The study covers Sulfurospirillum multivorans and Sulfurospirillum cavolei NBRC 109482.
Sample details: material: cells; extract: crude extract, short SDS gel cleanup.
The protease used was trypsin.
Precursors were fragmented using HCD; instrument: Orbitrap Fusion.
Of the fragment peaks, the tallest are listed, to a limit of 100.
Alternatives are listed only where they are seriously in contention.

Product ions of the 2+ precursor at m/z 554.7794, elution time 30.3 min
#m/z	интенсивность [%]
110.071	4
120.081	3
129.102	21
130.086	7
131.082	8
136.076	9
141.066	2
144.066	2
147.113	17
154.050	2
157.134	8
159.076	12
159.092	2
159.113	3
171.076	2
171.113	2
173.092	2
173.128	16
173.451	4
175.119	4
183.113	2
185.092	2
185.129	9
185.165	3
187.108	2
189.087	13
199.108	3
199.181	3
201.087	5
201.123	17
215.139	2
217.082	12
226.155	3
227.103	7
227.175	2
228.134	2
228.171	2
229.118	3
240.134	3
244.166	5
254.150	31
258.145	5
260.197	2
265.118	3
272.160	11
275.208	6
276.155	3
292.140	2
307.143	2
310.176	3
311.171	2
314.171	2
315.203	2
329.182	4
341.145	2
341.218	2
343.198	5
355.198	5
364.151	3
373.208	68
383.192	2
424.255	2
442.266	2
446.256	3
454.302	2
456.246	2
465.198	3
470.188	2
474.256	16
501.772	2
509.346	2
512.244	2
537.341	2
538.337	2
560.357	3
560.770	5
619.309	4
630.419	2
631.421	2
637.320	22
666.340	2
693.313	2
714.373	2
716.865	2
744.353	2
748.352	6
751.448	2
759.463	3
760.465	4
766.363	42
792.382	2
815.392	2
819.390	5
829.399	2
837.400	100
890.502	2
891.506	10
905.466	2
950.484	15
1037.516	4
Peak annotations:
y1 +K 147.113
y2 +E 276.155
y3 +P 373.208
y4 +T 474.256
y5 +Y 637.320
y6 +E 766.363
y7 +A 837.400
y8 +I 950.484
y9 +S 1037.516
b2 +AS 159.076
b3 +I 272.160
b4 +A 343.198
y1-H2O 129.102
y1-NH3 130.086
y2-H2O 258.145
y3-H2O 355.198
y4-H2O 456.246
y5-H2O 619.309
y6-H2O 748.352
y7-H2O 819.390
b2-H2O 141.066
b3-H2O 254.150
b8-H2O 815.392
a2 131.082
a3 244.166
a4 315.203
int. IA-CO 157.134
int. TP-CO 171.113
int. AE-CO 173.092
int. SI-CO 173.128
int. SI-H2O 183.113
int. IA 185.129
int. TP 199.108
int. AE 201.087
int. SI 201.123
int. PE 227.103
int. YT 265.118
int. IAE 314.171
int. AEY 364.151
int. AEYT 465.198
immonium Y 136.076
Candidate: ASIAEYTPEK (near certain)
Error: -0.5 ppm
Explained intensity: 75%
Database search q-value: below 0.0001
Protein match: Polysulfide reductase, subunit A (psrA, A0AA86AJK7)
Species: Sulfurospirillum multivorans
Observed mass: 1107.544 Da